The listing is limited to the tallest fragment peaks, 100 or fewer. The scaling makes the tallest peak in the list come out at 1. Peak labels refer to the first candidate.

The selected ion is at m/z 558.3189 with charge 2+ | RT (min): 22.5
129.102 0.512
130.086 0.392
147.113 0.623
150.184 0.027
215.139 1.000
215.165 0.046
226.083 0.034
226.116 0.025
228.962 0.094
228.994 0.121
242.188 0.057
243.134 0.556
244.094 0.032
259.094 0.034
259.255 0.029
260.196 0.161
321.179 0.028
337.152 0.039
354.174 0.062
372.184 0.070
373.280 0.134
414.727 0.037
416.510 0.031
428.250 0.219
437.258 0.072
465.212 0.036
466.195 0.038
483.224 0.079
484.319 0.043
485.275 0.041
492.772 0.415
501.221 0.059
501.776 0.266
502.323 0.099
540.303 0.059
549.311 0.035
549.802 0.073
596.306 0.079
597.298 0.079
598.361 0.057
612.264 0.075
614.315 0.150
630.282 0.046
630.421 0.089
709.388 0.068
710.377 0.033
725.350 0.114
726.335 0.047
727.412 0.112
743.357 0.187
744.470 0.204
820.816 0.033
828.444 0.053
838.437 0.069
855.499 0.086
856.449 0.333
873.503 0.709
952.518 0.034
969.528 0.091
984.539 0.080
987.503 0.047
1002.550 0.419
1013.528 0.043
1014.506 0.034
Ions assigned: -
Candidate: none found
Observed mass: 1114.623 Da

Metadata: Conditions of this sample: organism: Metallosphaera javensis and Candidatus Micrarchaeota ARM-1; material: whole cells; treatment: co-culture with symbiont ARM-1. Peptides were generated by digestion with trypsin. How were the spectra acquired? On Orbitrap Exploris 480, using HCD.